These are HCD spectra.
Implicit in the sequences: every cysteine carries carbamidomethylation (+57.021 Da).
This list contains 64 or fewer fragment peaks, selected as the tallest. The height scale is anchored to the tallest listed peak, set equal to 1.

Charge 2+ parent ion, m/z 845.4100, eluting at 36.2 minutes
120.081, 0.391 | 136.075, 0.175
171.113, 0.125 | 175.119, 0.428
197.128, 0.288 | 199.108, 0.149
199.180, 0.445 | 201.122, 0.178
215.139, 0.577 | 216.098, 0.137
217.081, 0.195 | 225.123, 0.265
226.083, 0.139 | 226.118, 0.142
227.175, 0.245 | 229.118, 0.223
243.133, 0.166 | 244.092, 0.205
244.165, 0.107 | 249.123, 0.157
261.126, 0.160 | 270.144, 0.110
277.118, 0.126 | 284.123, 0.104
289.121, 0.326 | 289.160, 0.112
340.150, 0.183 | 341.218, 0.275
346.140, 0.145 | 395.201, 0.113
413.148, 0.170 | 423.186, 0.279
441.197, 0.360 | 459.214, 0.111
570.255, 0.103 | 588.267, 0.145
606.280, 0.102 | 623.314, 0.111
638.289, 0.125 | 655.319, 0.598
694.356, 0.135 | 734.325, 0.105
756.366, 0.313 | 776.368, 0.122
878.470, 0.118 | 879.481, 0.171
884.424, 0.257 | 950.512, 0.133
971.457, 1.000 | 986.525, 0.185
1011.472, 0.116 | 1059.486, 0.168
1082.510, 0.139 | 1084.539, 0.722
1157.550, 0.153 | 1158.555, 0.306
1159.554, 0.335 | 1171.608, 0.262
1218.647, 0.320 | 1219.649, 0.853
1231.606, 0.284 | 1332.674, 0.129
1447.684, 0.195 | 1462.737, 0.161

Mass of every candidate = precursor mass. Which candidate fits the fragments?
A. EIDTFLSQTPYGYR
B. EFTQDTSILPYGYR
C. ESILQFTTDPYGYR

A, that is, EIDTFLSQTPYGYR. Looking at matched b and y ions, we get 11 for A, 4 for B and 4 for C.

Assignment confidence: confident
What each peak is: imm(F) at 120.081, imm(Y) at 136.075, int(TP-CO) at 171.113, y1 at 175.119, int(TP) at 199.108, int(LS) at 201.122, a2 at 215.139, int(SQ) at 216.098, int(DT) at 217.081, b2-H2O at 225.123, int(ID) at 229.118, b2 at 243.133, int(TF) at 249.123, b3-H2O at 340.150, y3 at 395.201, b4-H2O at 441.197, b5-H2O at 588.267, b5 at 606.280, y5-NH3 at 638.289, y5 at 655.319, y6 at 756.366, y7 at 884.424, y8 at 971.457, y9 at 1084.539, y10 at 1231.606, y12 at 1447.684